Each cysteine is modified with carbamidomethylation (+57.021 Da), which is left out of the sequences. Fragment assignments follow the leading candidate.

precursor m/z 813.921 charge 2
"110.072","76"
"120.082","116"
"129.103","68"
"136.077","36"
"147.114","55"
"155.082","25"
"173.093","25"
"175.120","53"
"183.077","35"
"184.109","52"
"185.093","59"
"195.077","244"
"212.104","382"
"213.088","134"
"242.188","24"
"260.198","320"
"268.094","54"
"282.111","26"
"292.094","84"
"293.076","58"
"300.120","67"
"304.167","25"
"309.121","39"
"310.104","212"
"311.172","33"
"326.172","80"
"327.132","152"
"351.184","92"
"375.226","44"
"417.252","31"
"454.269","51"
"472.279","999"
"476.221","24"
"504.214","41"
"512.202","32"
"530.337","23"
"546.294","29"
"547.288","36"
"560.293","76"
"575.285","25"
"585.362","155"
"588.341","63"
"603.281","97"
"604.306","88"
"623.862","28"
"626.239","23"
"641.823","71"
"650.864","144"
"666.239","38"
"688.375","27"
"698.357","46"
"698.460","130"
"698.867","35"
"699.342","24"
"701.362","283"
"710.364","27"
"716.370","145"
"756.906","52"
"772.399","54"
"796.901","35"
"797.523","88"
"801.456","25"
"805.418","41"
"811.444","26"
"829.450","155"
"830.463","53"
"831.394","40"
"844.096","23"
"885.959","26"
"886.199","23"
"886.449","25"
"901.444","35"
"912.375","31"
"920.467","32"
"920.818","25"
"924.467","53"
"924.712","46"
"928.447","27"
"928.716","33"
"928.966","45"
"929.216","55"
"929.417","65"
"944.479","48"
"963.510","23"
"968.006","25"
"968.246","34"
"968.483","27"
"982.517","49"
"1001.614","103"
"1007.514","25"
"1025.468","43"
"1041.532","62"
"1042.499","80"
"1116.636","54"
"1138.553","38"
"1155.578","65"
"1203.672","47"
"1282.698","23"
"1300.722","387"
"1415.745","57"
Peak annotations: 120.082 imm F | 129.103 y1-H2O | 147.114 y1 | 184.109 a2 | 185.093 internal PS | 195.077 b2-NH3 | 212.104 b2 | 213.088 internal PD | 242.188 y2-H2O | 260.198 y2 | 282.111 internal DPS-H2O | 300.120 internal DPS | 304.167 internal GFV | 309.121 b3-H2O | 310.104 b3-NH3 | 326.172 internal IPD | 327.132 b3 | 375.226 y3 | 417.252 internal GFVL | 454.269 y4-H2O | 472.279 y4 | 504.214 internal PSDGF | 512.202 internal PDPSD | 585.362 y5 | 603.281 internal PSDGFV | 626.239 b6 | 650.864 y12 2+ | 666.239 b7-NH3 | 756.906 y14 2+ | 797.523 y7 | 805.418 prec-NH3 2+ | 912.375 b9-NH3 | 1001.614 y9 | 1025.468 b10-NH3 | 1042.499 b10 | 1116.636 y10 | 1138.553 b11-NH3 | 1155.578 b11 | 1203.672 y11 | 1282.698 y12-H2O | 1300.722 y12 | 1415.745 y13
Sequences that fit:
1) NPDPSDGFVLIPDLK, probability 0.99
Chemical formula: C74H115N17O24 | Calculated monoisotopic mass: 1625.8301 Da | Share of listed intensity explained: 62% | Bonds covered: 12 of 14 | Protein: m7GpppX diphosphatase (DCPS, Q96C86) | Position in protein: 193-207 | Precursor neutral mass: 1625.827 Da

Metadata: Biological source: Homo sapiens. The experiment used HCD for fragmentation.